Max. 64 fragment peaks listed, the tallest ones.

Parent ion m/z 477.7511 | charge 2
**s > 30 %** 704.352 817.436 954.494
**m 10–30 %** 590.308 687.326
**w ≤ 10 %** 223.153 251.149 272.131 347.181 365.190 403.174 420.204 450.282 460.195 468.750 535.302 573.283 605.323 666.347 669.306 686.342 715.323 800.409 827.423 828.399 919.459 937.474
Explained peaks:
y3 +MNR 420.204
y5 +LG 590.308
y6 +N 704.352
y7 +L 817.436
b2 +HL 251.149
b3 +N 365.190
b5 +LG 535.302
b6 +M 666.347
y2-NH3 272.131
y3-NH3 403.174
y4-NH3 460.195
y5-NH3 573.283
y6-NH3 687.326
y7-NH3 800.409
b3-H2O 347.181
a2 223.153
prec-H2O(2+) 468.750
prec 954.494
Best candidate: HLNLGMNR
Estimated probability: 99%
Calculated monoisotopic mass: 953.4865 Da
Matched intensity: 92%
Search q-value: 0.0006
Measured neutral mass: 953.488 Da
Order taken from the database: L4-G5, N7-R8

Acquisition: Species: Homo sapiens. Peptides were produced with trypsin as the protease. Instrument | timsTOF Pro. Fragment m/z values are singly charged equivalents where a charge could be assigned, and as recorded otherwise.